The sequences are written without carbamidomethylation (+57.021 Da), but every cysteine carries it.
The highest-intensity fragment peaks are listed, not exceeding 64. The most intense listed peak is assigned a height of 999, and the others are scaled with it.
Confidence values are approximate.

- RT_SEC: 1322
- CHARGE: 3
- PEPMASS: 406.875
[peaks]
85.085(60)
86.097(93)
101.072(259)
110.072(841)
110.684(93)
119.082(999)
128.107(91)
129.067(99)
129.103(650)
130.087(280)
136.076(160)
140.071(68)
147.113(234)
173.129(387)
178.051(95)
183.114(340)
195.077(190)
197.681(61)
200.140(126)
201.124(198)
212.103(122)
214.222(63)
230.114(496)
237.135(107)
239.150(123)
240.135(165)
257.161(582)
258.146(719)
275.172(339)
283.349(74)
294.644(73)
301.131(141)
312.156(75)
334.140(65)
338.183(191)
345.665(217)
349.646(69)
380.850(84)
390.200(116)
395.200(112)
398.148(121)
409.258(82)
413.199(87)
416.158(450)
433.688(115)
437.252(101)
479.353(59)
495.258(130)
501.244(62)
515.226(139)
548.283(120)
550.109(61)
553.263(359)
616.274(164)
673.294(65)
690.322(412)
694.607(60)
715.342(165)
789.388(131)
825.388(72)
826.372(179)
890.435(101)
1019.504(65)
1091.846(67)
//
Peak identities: {"147.113": "y1", "275.172": "y2", "390.200": "y3", "553.263": "y4", "690.322": "y5", "345.665": "y5^2", "789.388": "y6", "395.200": "y6^2", "890.435": "y7", "495.258": "y8^2", "230.114": "b2", "129.103": "y1-18", "130.087": "y1-17", "257.161": "y2-18", "258.146": "y2-17", "673.294": "y5-17", "212.103": "b2-18", "312.156": "b3-17", "413.199": "b4-17", "338.183": "int TVH", "416.158": "int HYD", "437.252": "int VTVH", "501.244": "int TVHY", "515.226": "int VHYD", "101.072": "immonium Q", "110.072": "immonium H", "136.076": "immonium Y"}
ID: TQVTVHYDQK
ID confidence: 0.99
Also possible: none
Explained intensity: 59%; Bonds covered: 8 of 9; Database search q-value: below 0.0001; Source protein: S-adenosylmethionine synthase (mat1a, A0A8C4D966); Protein positions: 175-184; Neutral mass: 1217.603 Da

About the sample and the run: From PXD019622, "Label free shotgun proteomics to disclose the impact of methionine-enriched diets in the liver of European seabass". Organism of origin: Dicentrarchus labrax. Liver protein extracted in urea/thiourea/CHAPS, 2-D cleanup, SP3 preparation, Trypsin/LysC digestion; nanoLC on 50 cm C18 EASY-Spray column coupled to Q Exactive, positive DDA top-10 HCD; TOP3 precursor-intensity label-free quantification. Experimental condition: material: liver; time: 85 days of feeding. enzyme=trypsin. Acquisition was done on Q Exactive.